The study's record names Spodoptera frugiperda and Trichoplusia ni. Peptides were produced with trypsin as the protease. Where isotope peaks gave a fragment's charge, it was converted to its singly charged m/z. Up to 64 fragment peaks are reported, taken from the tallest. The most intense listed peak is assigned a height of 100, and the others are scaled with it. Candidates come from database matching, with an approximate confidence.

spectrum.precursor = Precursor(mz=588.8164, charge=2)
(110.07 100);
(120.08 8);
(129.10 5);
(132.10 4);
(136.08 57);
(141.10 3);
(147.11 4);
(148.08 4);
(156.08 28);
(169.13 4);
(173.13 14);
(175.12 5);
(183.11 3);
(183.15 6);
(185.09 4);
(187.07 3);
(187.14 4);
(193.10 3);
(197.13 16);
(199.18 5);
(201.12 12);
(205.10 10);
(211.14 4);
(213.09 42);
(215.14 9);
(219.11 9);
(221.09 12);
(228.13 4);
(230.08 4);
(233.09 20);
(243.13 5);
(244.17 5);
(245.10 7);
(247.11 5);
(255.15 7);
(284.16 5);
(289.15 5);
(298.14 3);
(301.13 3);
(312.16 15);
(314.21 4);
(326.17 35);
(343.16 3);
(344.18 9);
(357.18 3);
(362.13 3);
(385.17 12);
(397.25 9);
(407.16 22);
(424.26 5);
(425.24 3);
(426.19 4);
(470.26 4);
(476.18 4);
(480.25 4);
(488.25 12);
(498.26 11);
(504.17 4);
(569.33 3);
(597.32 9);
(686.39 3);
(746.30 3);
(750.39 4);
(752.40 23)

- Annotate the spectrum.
  y1+ +H (156.08); y2+ +V (255.15); y7+ (752.40); b2+ +LP (211.14); b3+ +D (326.17); b4+ +V (425.24); a2+ (183.15); a4+ (397.25); internal PDV (312.16); internal PTAD (385.17); internal PTADL (498.26); internal PTADLV (597.32); imm H (110.07)

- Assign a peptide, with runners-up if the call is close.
  LPDVPTADLVH (probable)

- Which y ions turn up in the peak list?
  y1, y2 and y7.

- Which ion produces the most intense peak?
  mz=110.07; ion=imm H; description=the immonium ion of histidine

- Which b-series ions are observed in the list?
  b2, b3 and b4.

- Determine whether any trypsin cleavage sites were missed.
  The peptide contains none.